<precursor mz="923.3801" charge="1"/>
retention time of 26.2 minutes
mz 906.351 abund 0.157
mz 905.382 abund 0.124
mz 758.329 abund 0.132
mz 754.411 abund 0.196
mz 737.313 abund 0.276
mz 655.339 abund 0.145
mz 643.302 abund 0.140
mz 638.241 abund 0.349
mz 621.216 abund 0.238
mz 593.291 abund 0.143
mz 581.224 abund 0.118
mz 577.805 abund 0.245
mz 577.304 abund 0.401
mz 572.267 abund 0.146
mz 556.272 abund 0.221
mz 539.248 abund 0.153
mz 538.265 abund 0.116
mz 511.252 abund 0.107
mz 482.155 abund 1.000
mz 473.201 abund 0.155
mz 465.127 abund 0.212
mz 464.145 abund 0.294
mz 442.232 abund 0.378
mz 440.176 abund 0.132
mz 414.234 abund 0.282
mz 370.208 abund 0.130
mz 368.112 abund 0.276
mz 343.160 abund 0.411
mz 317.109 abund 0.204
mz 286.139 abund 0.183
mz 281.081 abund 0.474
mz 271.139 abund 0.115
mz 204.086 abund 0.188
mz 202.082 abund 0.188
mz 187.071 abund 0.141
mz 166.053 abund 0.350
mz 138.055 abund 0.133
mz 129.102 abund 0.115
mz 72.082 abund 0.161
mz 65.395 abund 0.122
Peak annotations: 72.082 -> imm V, 166.053 -> y1, 187.071 -> b2, 202.082 -> internal NS, 271.139 -> internal GVN, 281.081 -> y2, 286.139 -> b3, 317.109 -> internal NSD, 343.160 -> b4, 368.112 -> y3, 370.208 -> internal VGVN, 414.234 -> a5, 442.232 -> b5, 464.145 -> y4-H2O, 465.127 -> y4-NH3, 482.155 -> y4, 538.265 -> b6-H2O, 539.248 -> b6-NH3, 556.272 -> b6, 581.224 -> y5, 621.216 -> y6-NH3, 638.241 -> y6, 643.302 -> b7, 737.313 -> y7, 758.329 -> b8, 906.351 -> prec-NH3
Matches:
1. GEVGVNSDM(+15.99) (confident, 99%)
Formula: C35H58N10O17S; Mass error: +2.8 ppm; Explained intensity: 74%; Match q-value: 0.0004; Protein: Protein TASOR 2 (TASOR2, Q5VWN6); Position in protein: 1814-1822; Taxon: Homo sapiens; Measured neutral mass: 922.373 Da; Order taken from the database: G1-E2

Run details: The sample was sourced from Homo sapiens. Sample details: strain: HMy2.C1R transfected with HLA-B*40:02; material: B lymphoblastoid cells; extract: HLA class I-bound peptides (W6/32 immunoaffinity, acid elution). Digestion protocol: none (no protease). Fragmentation: HCD; instrument: Q Exactive.